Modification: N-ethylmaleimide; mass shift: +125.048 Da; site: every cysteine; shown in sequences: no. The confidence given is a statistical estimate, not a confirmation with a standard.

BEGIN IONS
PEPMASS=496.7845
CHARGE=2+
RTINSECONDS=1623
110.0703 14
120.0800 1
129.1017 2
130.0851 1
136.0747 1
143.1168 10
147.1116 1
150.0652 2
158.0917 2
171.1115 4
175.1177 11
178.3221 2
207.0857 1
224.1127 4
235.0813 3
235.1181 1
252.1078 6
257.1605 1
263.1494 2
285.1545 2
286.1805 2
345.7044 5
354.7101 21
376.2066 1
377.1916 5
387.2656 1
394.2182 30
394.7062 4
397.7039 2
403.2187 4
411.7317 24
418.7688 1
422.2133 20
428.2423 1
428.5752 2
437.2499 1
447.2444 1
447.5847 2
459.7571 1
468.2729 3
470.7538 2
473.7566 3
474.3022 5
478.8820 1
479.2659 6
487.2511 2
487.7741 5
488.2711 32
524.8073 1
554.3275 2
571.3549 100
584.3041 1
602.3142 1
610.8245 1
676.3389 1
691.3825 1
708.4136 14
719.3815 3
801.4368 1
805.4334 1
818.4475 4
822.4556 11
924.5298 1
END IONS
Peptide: GLNHPSIVR (0.99)
Theoretical neutral mass: 991.5563 Da
Mass error: -1.9 ppm
Intensity explained: 86%
Cleavages seen: 8 of 8
Neutral mass: 991.554 Da
Fragment matches: 571.3549 (y5), 488.2711 (parent-NH3^2+), 394.2182 (a4), 411.7317 (y7^2+), 354.7101 (y6^2+), 422.2133 (b4), 708.4136 (y6), 110.0703 (immonium H), 822.4556 (y7), 175.1177 (y1), 143.1168 (a2), 252.1078 (NH internal), 345.7044 (y6-H2O^2+), 487.7741 (parent-H2O^2+), 474.3022 (y4), 403.2187 (y7-NH3^2+), 224.1127 (NH-CO internal), 818.4475 (b8), 171.1115 (b2), 468.2729 (y8^2+), 719.3815 (b7), 286.1805 (y5^2+), 285.1545 (b3), 554.3275 (y5-NH3), 158.0917 (y1-NH3), 691.3825 (y6-NH3), 805.4334 (y7-NH3), 257.1605 (a3), 235.1181 (HP internal), 459.7571 (y8-NH3^2+), 387.2656 (y3)

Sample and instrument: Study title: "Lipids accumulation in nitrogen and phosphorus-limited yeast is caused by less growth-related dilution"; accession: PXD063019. Organisms in this study: Yarrowia lipolytica and Rhodotorula toruloides. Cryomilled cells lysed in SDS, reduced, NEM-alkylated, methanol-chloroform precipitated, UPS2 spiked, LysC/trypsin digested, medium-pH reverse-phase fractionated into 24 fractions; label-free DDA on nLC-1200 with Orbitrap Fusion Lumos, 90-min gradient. Sample details: strain: IFO0880; material: cells; method: label-free data-dependent acquisition, Orbitrap Fusion Lumos. Digested with trypsin. Tandem mass spectra were obtained by HCD.